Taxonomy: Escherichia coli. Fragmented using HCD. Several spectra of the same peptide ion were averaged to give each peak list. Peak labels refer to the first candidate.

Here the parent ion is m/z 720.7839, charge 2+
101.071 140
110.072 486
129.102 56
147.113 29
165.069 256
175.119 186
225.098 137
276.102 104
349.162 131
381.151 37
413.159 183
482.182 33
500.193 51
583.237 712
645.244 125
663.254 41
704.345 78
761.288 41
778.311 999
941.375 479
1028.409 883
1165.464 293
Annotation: 175.119 = y_1 | 778.311 = y_5 | 941.375 = y_6 | 1028.409 = y_7 | 1165.464 = y_8 | 583.237 = y_8²⁺ | 276.102 = b_2 | 413.159 = b_3 | 500.193 = b_4 | 663.254 = b_5 | 761.288 = y_5-NH3 | 381.151 = y_5-NH3²⁺ | 349.162 = b_3-CH4SO | 482.182 = b_4-H2O | 645.244 = b_5-H2O | 225.098 = int(HS) | 101.071 = immonium Q | 110.072 = immonium H
Sequences that fit:
1. M(ox)QHSYPC(cam)C(cam)WR [high]
Calculated mass: 1439.5533 Da
Residues whose order the peaks leave open: M1-Q2, P6-W9